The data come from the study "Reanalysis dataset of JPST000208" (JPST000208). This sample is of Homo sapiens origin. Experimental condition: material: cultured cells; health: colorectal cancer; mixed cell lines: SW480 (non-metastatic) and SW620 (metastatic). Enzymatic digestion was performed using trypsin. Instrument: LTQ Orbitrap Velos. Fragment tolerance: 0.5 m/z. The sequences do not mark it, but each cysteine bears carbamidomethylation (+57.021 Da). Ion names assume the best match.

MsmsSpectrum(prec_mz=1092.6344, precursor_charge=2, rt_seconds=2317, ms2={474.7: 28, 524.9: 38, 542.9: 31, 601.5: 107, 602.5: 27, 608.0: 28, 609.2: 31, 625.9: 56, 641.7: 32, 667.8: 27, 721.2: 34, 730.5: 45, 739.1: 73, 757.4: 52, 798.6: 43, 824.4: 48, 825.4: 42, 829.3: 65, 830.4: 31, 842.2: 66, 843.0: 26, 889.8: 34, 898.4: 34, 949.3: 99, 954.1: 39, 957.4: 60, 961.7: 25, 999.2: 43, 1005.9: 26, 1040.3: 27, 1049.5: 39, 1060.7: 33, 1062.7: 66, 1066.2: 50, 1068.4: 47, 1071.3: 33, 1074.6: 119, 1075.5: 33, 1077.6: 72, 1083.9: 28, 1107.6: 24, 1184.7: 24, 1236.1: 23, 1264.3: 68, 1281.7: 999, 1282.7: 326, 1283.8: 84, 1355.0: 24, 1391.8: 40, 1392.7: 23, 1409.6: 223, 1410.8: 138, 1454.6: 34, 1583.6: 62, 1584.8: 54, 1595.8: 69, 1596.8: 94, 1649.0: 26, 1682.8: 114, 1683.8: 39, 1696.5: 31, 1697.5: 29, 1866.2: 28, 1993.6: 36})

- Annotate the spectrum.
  [(601.5, "y5"), (829.3, "y7 +VE"), (957.4, "y8 +K"), (1184.7, "y10 +VQ"), (1281.7, "y11 +P"), (1409.6, "y12 +K"), (1595.8, "y13 +W"), (798.6, "y13++"), (1682.8, "y14 +S"), (898.4, "y15++ +L"), (949.3, "y16++ +T"), (1454.6, "b13"), (1068.4, "y9-NH3"), (1391.8, "y12-H2O"), (602.5, "y5 isotope"), (830.4, "y7 isotope"), (1282.7, "y11 isotope"), (1410.8, "y12 isotope"), (1683.8, "y14 isotope")]

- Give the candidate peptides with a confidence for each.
  STVTLSWKPVQKVEIGQKR, 0.99

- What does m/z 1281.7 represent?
  Assignment for m/z 1281.7: y11, i.e. the last 11 residues (PVQKVEIGQKR), charge 1+.

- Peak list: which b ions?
  b13.

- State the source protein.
  Apoptosis inhibitor 5 (API5, Q9BZZ5), residues 437 to 455.

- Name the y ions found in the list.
  y5, y7, y8, y10, y11, y12, y13, y14, y15 and y16.